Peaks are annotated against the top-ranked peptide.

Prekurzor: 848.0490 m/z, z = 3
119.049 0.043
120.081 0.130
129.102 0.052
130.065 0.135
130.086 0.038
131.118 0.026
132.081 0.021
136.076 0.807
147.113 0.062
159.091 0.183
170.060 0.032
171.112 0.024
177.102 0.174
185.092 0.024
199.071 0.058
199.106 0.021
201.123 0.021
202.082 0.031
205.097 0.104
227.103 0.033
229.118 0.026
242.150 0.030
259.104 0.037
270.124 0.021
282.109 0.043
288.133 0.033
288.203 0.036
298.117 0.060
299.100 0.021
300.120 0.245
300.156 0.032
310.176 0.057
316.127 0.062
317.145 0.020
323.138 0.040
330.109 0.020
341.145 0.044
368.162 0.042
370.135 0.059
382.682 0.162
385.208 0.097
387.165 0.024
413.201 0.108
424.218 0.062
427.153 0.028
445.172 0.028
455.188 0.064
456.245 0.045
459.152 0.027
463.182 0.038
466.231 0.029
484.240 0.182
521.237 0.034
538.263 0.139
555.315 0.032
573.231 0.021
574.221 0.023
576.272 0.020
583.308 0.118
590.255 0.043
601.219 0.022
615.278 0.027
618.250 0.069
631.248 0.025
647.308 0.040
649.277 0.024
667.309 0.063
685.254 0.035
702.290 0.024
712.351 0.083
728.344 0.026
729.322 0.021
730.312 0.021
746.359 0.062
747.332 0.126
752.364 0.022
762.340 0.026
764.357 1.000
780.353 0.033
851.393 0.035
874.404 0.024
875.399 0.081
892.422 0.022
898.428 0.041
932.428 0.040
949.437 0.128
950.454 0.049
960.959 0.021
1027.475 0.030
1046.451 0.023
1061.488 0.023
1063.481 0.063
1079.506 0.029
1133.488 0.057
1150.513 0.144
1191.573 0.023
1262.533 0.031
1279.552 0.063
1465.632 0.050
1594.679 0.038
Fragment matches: nothing assigned
Likeliest peptide: no confident match

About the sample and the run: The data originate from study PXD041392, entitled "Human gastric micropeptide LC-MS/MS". The sample derives from Homo sapiens. Recorded for this sample: extract: 3-10 kDa ultrafiltration fraction. Proteolysis: trypsin. The fragmentation method was HCD, and the measurements were made on Orbitrap Fusion Lumos.